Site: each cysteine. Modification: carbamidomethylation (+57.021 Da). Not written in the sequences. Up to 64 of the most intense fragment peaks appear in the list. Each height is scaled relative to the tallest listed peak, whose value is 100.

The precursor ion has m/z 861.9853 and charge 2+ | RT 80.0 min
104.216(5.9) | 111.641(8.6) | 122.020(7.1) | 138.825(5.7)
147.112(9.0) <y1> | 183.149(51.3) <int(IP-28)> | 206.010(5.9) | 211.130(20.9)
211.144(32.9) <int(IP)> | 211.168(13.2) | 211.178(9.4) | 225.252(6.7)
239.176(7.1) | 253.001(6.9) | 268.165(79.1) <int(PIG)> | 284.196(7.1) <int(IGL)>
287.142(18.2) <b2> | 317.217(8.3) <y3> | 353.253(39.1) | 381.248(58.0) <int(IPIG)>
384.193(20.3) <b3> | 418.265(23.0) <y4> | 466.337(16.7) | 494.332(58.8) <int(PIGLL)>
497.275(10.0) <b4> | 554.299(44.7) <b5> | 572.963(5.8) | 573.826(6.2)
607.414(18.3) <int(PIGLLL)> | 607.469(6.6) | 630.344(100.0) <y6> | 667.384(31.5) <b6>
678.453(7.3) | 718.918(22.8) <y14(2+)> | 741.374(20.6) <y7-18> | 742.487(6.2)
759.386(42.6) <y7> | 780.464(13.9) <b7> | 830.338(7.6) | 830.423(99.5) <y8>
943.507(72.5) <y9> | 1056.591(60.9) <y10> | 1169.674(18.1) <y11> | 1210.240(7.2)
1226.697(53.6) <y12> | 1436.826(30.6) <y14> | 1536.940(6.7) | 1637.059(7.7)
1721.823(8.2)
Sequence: (+42.01)-MIPIGLLLAEPDTGLK
Confidence: high
Modifications: acetylation on the N-terminus | Chemical formula: C79H135N17O23S | Calculated monoisotopic mass: 1721.9637 Da | Mass error: -4.5 ppm | Share of listed intensity explained: 82% | Bonds covered: 12 of 15 | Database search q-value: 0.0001 | Protein match: Uncharacterized protein LOC116292684 (LOC116292684, A0A6P8HHL7) | Position in protein: 1-16 | Order taken from the database: M1-I2, P11-D12, G14-L15

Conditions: This one is from Actinia fragacea. The peptides result from digestion with trypsin. These spectra were measured on Q Exactive HF.